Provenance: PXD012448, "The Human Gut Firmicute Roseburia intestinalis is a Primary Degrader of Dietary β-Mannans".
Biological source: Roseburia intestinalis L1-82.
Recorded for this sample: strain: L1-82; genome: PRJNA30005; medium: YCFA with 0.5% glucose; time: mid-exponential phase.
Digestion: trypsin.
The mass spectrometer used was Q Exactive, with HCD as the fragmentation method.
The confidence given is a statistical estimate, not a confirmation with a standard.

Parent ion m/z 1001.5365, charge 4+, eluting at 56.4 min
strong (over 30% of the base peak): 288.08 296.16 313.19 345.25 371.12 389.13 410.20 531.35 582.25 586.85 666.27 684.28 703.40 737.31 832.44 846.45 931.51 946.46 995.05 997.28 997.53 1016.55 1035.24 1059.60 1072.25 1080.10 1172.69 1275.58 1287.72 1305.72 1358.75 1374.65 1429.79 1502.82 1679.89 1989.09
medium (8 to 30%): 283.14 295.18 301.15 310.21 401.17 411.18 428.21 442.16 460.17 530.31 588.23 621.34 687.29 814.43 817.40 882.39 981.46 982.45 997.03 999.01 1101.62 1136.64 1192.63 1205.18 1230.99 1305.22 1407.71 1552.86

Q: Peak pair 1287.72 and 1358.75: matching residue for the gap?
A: A residue mass of 71.04, that of alanine (A), matches the observed gap of 71.03.

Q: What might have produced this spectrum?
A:
1. QAIDGDTAQVGPQIAEHLGLPVISYAADIKVEGDSVVVK, 0.99

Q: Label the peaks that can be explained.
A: 345.25 is y3 +VVK | 531.35 is y5 +SV | 703.40 is y7 +GD | 832.44 is y8 +E | 931.51 is y9 +V | 1059.60 is y10 +K | 530.31 is y10++ | 1172.69 is y11 +I | 586.85 is y11++ | 1287.72 is y12 +D | 1358.75 is y13 +A | 1429.79 is y14 +A | 1679.89 is y16 +SY | 1989.09 is y19 +PVI | 995.05 is y19++ | 1080.10 is y21++ +GL | 1136.64 is y22++ +L | 1205.18 is y23++ +H | 1305.22 is y25++ +AE | 1502.82 is y29++ | 1035.24 is y30+++ +V | 1192.63 is y35+++ | 1230.99 is y36+++ +D | 313.19 is b3 +QAI | 428.21 is b4 +D | 814.43 is y8-H2O | 295.18 is b3-H2O | 296.16 is b3-NH3 | 410.20 is b4-H2O | 411.18 is b4-NH3 | 582.25 is b6-H2O | 684.28 is b7-NH3 | 882.39 is b9-H2O | 981.46 is b10-H2O | 982.45 is b10-NH3 | 999.01 is b20-H2O++ | 1407.71 is b28-NH3++ | 997.03 is precursor-H2O++++ | 997.28 is precursor-NH3++++ | 283.14 is GPQ internal | 288.08 is DGD internal | 301.15 is TAQ internal | 310.21 is LPV internal | 389.13 is DGDT internal | 401.17 is IDGD internal | 997.53 is precursor-NH3++++ M+1 | 1305.72 is y25++ M+1

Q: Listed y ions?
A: y3, y5, y7, y8, y9, y10, y11, y12, y13, y14, y16, y19, y21, y22, y23, y25, y29, y30, y35 and y36.

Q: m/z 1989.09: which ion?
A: The peak at m/z 1989.09 is assigned to y19, which represents the last 19 residues (PVISYAADIKVEGDSVVVK), charge 1+.

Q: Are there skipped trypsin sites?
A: 1, on the C-terminal side of K30.